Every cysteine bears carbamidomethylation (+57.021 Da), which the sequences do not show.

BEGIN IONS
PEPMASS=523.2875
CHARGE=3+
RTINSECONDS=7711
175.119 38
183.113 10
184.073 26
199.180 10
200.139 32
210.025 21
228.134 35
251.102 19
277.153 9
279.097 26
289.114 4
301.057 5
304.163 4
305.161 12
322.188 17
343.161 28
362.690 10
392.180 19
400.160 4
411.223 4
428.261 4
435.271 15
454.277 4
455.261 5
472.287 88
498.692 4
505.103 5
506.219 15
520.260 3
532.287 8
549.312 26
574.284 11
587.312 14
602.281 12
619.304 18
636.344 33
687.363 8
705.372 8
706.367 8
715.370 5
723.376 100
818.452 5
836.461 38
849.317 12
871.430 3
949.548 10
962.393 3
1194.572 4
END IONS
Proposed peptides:
* NLDYLLLSSNLFR: 99%
PTMs: none; Elemental formula: C72H114N18O21; Residues whose order the peaks leave open: N1-L2
Explained peaks:
175.119: y1 +R
322.188: y2 +F
435.271: y3 +L
549.312: y4 +N
636.344: y5 +S
723.376: y6 +S
836.461: y7 +L
949.548: y8 +L
228.134: b2 +NL
343.161: b3 +D
506.219: b4 +Y
619.304: b5 +L
305.161: y2-NH3
532.287: y4-NH3
705.372: y6-H2O
818.452: y7-H2O
602.281: b5-NH3
715.370: b6-NH3
200.139: a2
251.102: internal DY-CO
277.153: internal YL
279.097: internal DY
289.114: internal SSN
392.180: internal LDY

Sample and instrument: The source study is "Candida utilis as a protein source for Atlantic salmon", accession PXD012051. Derived from Salmo salar. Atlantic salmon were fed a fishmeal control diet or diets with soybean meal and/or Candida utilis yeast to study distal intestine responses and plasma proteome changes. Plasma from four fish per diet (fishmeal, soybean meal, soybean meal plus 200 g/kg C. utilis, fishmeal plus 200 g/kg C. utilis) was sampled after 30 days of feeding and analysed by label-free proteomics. Sample details: material: blood plasma. For digestion, trypsin was used. Spectra were acquired on Q Exactive.